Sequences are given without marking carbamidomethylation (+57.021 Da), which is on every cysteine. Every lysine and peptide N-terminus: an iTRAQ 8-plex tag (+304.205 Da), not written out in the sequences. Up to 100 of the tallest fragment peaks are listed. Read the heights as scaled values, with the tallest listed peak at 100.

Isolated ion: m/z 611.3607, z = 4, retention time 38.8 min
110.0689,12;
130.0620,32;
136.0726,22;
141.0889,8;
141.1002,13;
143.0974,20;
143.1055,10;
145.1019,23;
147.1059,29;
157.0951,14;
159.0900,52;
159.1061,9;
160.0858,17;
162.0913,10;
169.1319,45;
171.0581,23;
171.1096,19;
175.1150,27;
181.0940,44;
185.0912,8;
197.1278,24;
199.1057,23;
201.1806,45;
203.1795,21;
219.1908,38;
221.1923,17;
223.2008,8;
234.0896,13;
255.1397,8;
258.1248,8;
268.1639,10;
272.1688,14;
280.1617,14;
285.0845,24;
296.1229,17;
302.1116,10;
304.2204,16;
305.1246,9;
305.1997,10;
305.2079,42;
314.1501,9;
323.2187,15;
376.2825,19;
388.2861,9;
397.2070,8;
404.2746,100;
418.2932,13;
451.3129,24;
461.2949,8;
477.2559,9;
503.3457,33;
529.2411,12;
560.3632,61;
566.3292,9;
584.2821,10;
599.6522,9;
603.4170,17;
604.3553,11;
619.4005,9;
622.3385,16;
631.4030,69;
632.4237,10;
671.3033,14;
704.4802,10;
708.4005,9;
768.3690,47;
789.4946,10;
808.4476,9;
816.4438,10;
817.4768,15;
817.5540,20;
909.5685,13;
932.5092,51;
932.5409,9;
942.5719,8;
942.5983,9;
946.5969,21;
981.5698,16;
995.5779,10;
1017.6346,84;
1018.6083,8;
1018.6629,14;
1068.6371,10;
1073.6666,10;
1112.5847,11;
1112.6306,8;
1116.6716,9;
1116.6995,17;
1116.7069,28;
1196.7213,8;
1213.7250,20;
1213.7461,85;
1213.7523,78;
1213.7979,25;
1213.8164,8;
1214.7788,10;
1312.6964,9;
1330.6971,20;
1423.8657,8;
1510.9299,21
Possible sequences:
1. VVGAWDPTVPVAEIKPR | 0.99
Elemental formula: C99[13C]14H184N28[15N]2O29
Precursor mass error: -4.9 ppm
Share of listed intensity explained: 35%
Backbone bonds with an ion: 13 of 16
Source protein: Glutathione peroxidase 7 (Gpx7, Q99LJ6)
Protein's organism: Mus musculus
Ion assignments: 404.2746 b1 | 1017.6346 y6 | 1213.7523 y8 | 631.4030 b4 | 560.3632 b3 | 159.0900 W immonium | 932.5092 b6 | 503.3457 b2 | 1116.7069 y7 | 946.5969 y5 | 1510.9299 y11 | 817.5540 y4 | 376.2825 a1 | 817.4768 b5 | 272.1688 y2 | 1112.5847 b8-H2O | 704.4802 y3 | 268.1639 int(PVA) | 397.2070 int(PVAE) | 1196.7213 y8-NH3

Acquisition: Organism: Mus musculus. The sample: material: cultured fibroblast cells; time: 24 h treatment; medium: DMEM with 10% fetal bovine serum; mixed in run: normal NIH-3T3 and Ras-transformed NIH-3T3 cells treated with vehicle (DMSO), geldanamycin, PU-H71 or pochoxime A. Enzyme used for proteolysis: trypsin. The measurements were made on TripleTOF 5600.